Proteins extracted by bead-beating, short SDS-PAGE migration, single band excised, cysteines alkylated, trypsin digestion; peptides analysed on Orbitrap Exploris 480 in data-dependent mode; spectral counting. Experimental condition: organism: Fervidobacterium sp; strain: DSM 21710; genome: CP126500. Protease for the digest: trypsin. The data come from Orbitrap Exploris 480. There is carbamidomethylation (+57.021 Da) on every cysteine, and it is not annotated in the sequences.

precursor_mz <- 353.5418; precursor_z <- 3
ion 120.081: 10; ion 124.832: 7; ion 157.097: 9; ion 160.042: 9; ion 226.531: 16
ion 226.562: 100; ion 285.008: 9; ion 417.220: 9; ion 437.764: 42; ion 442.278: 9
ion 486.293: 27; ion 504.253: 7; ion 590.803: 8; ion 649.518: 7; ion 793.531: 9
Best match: SPYRIPVAR 99%
Formula: C48H79N15O12 | Calculated mass: 1057.6033 Da | Explained intensity: 34% | Bonds covered: 4 of 8 | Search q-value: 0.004 | Measured neutral mass: 1057.604 Da | Stretches of unproven order: Y3-R4, P6-R9
Assigned peaks: 442.278 is y4, 437.764 is y7^2, 486.293 is y8^2, 504.253 is b4, 157.097 is a2